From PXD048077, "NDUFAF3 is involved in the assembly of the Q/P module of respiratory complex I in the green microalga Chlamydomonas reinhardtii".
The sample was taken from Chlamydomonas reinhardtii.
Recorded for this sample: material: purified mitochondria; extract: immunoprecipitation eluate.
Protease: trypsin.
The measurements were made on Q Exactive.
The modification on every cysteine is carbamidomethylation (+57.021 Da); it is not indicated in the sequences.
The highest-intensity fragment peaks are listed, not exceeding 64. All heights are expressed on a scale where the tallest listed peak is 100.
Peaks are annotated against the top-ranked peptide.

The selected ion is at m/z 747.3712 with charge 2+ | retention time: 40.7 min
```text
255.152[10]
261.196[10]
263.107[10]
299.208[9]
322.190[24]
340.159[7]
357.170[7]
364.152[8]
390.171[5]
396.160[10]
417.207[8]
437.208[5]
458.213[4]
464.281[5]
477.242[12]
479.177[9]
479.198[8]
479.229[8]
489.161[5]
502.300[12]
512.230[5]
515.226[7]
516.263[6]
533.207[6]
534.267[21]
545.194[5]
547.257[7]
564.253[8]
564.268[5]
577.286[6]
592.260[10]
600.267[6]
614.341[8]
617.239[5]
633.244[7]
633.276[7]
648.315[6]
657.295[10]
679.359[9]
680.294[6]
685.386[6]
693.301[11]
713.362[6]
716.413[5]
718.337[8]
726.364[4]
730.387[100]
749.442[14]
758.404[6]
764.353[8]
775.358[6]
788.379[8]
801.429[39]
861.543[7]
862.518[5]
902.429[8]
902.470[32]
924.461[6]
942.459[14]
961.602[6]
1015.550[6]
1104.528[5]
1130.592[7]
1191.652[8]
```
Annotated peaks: 322.190 y2 | 437.208 y3 | 534.267 y4 | 730.387 y6 | 801.429 y7 | 902.470 y8 | 1015.550 y9 | 1130.592 y10 | 364.152 b3 | 479.177 b4 | 592.260 b5 | 693.301 b6 | 764.353 b7 | 713.362 y6-NH3 | 942.459 b9-H2O | 564.268 a5
Peptide candidates:
- SFEDLTAPVPN(deam)FR | 99%
Molecular formula: C68H100N16O22
Calculated monoisotopic mass: 1492.7198 Da
Precursor error: +5.4 ppm
Explained intensity: 47%
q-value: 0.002